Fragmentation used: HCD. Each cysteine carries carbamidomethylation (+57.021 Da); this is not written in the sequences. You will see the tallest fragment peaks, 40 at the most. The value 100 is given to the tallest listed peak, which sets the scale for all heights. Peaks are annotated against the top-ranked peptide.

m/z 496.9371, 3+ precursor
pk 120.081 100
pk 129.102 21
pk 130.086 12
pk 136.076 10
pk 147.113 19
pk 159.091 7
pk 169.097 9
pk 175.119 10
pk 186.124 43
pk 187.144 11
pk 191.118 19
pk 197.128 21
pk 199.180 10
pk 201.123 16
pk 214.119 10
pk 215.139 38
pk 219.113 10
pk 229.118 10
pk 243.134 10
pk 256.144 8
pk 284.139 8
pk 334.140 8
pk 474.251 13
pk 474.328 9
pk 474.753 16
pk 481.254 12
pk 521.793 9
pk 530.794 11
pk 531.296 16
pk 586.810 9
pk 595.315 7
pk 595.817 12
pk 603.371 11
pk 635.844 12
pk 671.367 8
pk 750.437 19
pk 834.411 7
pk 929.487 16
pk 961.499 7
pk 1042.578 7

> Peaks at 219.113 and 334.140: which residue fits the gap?
The gap comes to 115.027. The residue that fits is aspartate (D), residue mass 115.027.

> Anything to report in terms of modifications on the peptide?
None to report.

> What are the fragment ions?
y1 147.113, y8 929.487, y9 1042.578, y9(2+) 521.793, y11(2+) 635.844, y12(2+) 671.367, b2 219.113, b3 334.140, y1-H2O 129.102, y1-NH3 130.086, a2 191.118, imm F 120.081

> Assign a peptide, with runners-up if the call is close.
FADILSMADHLKK, near certain, 99%

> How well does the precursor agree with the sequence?
The expected m/z is 496.9342, making the error +5.9 ppm.

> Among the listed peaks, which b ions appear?
b2 and b3.